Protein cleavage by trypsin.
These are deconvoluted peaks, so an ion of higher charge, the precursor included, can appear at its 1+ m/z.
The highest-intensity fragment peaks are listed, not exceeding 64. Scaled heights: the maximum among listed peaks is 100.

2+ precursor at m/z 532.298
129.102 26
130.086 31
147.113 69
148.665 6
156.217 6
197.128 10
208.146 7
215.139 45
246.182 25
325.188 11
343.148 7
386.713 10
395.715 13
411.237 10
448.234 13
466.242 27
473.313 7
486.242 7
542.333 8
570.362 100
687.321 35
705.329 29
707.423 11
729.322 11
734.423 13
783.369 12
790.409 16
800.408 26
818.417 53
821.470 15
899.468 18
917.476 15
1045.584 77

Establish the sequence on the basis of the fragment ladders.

A precursor at m/z 532.298 with charge 2+ means a neutral mass of 1062.581 Da.

Beginning at water plus a proton (19.018), read the y ions from the C-terminus:
y1 147.113: +128.095 = K
y2 246.182: +99.069 = V
y4 473.313: +227.131 = possibly A + R, or L/I + N, or Q + V
y5 570.362: +97.049 = P
y6 707.423: +137.061 = H
y7 821.470: +114.047 = N
From: last y ion; to: whole peptide (MH+); difference: 242.12 = possibly E + L/I, or K + N, or N + Q

b ladder, starting at 1.007 for a proton, read from the N-terminus:
b 705.329: +704.322 = residues not identified by this step
b 818.417: +113.088 = L/I
b 917.476: +99.059 = V
What remains between the final b ion and the whole peptide (MH+, less water)? 128.10 = K

Given the precursor mass, the b ion at 705.329 and the y ion at 473.313 break bonds that are 114.05 apart: N

These steps get as far as <242.12>NHPNLVK, leaving the gaps open. Mass does not tell L from I, so L stands for either.

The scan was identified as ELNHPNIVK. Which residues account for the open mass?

- EL: calculated 242.127, observed 242.12
The whole peptide comes to 1062.582 Da, against 1062.581 measured.

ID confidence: 0.99
Identified fragments:
* 129.102 = y(1)-H2O
* 130.086 = y(1)-NH3
* 147.113 = y(1)
* 215.139 = a(2)
* 246.182 = y(2)
* 325.188 = internal PNI
* 411.237 = y(7)++
* 473.313 = y(4)
* 570.362 = y(5)
* 687.321 = b(6)-H2O
* 705.329 = b(6)
* 707.423 = y(6)
* 800.408 = b(7)-H2O
* 818.417 = b(7)
* 821.470 = y(7)
* 899.468 = b(8)-H2O
* 917.476 = b(8)